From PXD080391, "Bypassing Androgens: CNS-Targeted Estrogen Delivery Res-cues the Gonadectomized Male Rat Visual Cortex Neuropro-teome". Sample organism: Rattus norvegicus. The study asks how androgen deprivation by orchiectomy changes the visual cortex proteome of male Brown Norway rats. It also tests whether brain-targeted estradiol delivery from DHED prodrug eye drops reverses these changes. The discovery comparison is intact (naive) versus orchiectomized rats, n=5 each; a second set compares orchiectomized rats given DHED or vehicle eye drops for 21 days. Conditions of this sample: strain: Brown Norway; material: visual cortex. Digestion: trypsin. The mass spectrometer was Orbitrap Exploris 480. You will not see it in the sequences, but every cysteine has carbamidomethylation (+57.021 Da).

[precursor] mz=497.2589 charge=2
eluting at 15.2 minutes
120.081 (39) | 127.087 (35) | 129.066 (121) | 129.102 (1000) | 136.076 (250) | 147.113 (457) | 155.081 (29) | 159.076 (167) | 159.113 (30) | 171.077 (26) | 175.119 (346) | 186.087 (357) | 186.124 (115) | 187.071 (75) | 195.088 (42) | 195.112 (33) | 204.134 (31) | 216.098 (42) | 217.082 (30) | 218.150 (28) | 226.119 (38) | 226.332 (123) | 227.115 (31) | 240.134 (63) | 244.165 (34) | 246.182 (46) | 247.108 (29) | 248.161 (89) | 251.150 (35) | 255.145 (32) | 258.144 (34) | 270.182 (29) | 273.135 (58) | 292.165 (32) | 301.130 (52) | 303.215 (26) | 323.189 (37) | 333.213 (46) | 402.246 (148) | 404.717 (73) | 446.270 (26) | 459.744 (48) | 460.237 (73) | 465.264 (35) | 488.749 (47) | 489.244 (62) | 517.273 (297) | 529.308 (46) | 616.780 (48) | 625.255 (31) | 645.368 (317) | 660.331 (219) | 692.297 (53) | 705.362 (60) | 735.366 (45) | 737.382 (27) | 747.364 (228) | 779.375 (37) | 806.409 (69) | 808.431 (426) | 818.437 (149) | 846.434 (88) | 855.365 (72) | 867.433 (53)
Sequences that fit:
1) GQYKDNIR [0.99]
Modified residues: none
Molecular formula: C42H68N14O14
Monoisotopic mass: 992.5039 Da
Precursor mass error: -0.7 ppm
Share of listed intensity explained: 35%
Cleavages seen: 5 of 7
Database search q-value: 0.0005
Observed mass: 992.503 Da
Matched peaks:
y1 175.12
y3 402.25
y4 517.27
y5 645.37
y5++ 323.19
y6 808.43
y6++ 404.72
b2 186.09
y7-H2O++ 459.74
y7-NH3++ 460.24
precursor-NH3++ 488.75
immonium Y 136.08